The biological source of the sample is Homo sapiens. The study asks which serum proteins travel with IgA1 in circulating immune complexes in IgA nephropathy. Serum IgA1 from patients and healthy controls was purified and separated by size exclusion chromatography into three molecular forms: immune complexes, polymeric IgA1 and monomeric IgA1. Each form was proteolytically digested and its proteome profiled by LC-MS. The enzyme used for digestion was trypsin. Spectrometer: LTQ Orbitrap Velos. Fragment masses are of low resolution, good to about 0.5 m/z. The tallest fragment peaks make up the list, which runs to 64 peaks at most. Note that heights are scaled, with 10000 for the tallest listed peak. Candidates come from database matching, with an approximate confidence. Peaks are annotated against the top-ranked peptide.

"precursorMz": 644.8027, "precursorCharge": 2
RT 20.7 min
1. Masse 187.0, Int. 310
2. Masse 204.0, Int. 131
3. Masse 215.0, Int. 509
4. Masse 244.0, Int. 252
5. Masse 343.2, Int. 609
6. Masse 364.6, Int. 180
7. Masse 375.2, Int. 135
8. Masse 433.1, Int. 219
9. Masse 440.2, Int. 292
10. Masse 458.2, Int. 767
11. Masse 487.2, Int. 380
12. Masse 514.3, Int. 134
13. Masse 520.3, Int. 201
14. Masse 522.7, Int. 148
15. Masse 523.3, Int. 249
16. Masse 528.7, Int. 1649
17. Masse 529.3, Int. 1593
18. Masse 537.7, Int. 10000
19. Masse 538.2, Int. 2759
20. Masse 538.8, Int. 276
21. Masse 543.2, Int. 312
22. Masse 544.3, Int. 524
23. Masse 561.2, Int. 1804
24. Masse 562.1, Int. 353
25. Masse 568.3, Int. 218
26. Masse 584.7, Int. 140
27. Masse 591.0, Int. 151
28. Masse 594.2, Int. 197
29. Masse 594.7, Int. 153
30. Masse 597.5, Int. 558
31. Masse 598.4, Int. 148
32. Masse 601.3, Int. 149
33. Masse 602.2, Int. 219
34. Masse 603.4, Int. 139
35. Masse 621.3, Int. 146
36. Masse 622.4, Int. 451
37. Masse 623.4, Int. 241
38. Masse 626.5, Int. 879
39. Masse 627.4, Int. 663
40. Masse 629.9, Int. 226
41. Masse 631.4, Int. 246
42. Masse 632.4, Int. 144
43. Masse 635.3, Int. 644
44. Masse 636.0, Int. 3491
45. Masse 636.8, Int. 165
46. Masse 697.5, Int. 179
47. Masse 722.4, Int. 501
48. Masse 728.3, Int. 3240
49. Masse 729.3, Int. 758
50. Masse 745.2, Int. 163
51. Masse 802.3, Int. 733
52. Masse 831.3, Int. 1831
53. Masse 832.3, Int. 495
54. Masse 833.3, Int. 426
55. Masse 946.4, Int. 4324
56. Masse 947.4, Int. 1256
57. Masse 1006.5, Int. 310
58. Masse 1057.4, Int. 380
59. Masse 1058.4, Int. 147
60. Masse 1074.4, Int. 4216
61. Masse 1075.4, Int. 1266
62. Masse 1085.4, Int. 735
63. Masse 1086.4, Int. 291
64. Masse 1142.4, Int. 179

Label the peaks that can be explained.
m/z 487.2: y4
m/z 631.4: y6
m/z 728.3: y7
m/z 831.3: y8
m/z 946.4: y9
m/z 1074.4: y10
m/z 537.7: y10 2+
m/z 215.0: b2
m/z 343.2: b3
m/z 458.2: b4
m/z 561.2: b5
m/z 802.3: b8
m/z 1085.4: b10
m/z 1142.4: b11
m/z 528.7: y10-H2O 2+
m/z 440.2: b4-H2O
m/z 543.2: b5-H2O
m/z 636.0: precursor-H2O 2+
m/z 562.1: b5 M+1
m/z 729.3: y7 M+1
m/z 832.3: y8 M+1
m/z 947.4: y9 M+1
m/z 1075.4: y10 M+1
m/z 1086.4: b10 M+1

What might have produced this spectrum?
1. TLQDCPSGPWGK [near certain]

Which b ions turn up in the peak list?
b2, b3, b4, b5, b8, b10 and b11.

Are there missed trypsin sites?
Zero.

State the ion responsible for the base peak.
mz=537.7; ion=y10 2+; description=the last 10 residues (QDCPSGPWGK), charge 2+

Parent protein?
CD5 antigen-like (CD5L, O43866), residues 214 to 225.